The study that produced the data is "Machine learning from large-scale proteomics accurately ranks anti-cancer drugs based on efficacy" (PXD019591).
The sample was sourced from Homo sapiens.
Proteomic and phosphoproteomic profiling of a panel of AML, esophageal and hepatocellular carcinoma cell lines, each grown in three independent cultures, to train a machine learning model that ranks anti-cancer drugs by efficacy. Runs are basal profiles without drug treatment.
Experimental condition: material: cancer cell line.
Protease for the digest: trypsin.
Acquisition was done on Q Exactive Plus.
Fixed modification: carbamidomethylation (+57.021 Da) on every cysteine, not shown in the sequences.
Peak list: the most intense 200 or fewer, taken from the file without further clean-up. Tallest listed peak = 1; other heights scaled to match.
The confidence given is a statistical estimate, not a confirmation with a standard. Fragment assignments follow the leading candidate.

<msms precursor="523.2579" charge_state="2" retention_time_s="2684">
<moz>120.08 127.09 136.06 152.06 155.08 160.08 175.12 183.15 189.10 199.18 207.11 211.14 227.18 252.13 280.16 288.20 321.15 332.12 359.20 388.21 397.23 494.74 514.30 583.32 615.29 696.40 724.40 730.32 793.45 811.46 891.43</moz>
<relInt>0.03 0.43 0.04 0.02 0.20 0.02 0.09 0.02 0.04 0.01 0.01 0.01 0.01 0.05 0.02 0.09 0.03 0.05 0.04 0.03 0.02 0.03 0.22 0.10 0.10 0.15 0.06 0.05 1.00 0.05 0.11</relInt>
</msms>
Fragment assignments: y1 175.12 | y2 288.20 | y4 514.30 | y7 891.43 | y8++ 494.74 | b2 155.08 | b3 252.13 | y5-H3PO4 583.32 | y6-H3PO4 696.40 | y7-H3PO4 793.45 | y7-H3PO4++ 397.23 | a2 127.09 | int PL-CO 183.15 | int PL 211.14
Likeliest peptide: GPPLS[Phospho]PEIR - confident
Theoretical neutral mass: 1044.5005 Da
Share of listed intensity explained: 81%
Backbone bonds with an ion: 6 of 8
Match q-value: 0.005
Protein match: Chromosome alignment-maintaining phosphoprotein 1 (CHAMP1, Q96JM3)